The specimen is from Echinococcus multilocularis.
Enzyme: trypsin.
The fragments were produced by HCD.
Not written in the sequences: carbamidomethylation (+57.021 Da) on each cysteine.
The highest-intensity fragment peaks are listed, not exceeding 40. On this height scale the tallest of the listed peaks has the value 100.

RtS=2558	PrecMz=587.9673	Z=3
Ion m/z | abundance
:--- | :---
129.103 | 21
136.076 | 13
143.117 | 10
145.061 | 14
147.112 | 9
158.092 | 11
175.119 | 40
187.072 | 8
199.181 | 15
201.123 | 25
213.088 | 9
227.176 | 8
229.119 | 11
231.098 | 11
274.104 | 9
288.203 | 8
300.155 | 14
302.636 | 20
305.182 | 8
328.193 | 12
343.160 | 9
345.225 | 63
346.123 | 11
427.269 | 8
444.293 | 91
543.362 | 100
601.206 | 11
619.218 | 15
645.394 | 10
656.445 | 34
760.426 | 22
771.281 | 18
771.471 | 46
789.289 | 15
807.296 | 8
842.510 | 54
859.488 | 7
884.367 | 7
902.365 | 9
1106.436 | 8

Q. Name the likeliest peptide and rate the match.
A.
  SGETEDSTIADIVVGLR [high]

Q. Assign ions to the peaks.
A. 543.36 = y5+, 444.29 = y4+, 345.23 = y3+, 842.51 = y8+, 771.47 = y7+, 175.12 = y1+, 656.45 = y6+, 201.12 = internal DI-CO, 789.29 = b8-H2O+, 619.22 = b6+, 300.16 = internal IAD, 145.06 = b2+, 346.12 = internal TED, 231.10 = internal ET, 229.12 = internal DI, 158.09 = y1-NH3+, 601.21 = b6-H2O+, 274.10 = b3+, 213.09 = internal ET-H2O, 807.30 = b8+, 427.27 = y4-NH3+, 187.07 = internal GE, 288.20 = y2+